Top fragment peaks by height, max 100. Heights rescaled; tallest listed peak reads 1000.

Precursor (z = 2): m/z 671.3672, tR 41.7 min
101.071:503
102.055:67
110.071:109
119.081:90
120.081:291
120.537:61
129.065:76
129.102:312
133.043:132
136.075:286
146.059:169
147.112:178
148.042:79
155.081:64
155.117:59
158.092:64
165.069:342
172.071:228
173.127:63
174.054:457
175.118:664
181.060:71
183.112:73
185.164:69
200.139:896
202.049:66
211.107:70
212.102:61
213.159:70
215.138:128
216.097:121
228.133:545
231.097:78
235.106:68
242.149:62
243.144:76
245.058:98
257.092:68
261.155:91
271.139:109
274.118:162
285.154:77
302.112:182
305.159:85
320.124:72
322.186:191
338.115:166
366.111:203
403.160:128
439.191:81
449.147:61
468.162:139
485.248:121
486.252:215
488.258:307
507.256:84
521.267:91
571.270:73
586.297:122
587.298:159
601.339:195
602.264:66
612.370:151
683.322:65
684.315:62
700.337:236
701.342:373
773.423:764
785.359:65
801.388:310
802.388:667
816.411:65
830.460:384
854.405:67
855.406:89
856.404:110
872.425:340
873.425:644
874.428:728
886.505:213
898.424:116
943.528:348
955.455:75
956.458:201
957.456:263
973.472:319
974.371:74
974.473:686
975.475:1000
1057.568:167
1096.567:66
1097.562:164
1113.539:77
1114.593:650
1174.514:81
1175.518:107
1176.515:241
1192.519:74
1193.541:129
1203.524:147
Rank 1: NLGNGLTALGQQR (0.99)
Molecular formula: C55H96N20O19; Theoretical neutral mass: 1340.7161 Da; Error: +2.8 ppm; Matched intensity: 28%; Bond coverage: 8 of 12; Source protein: long-chain-fatty-acid--CoA ligase (LOC116300300, A0A6P8IC32); Protein positions: 135-147; Precursor neutral mass: 1340.720 Da; Residues the ladder does not order: N1-L2, T7-A8, G10-Q12
Annotated peaks: {"175.12": "y1", "488.26": "y4", "601.34": "y5", "773.42": "y7", "886.51": "y8", "943.53": "y9", "1057.57": "y10", "1114.59": "y11", "228.13": "b2", "285.15": "b3", "158.09": "y1-NH3", "1097.56": "y11-NH3", "211.11": "b2-NH3", "439.19": "b5-NH3", "200.14": "a2", "242.15": "ALG internal", "101.07": "immonium Q"}

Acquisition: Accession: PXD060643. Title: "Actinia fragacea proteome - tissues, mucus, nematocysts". In terms of species, the sample is from Actinia fragacea. Conditions of this sample: material: nematocysts; extract: SDT buffer protein extract, trypsin digest. The proteins were cleaved with trypsin. These spectra were measured on Q Exactive HF.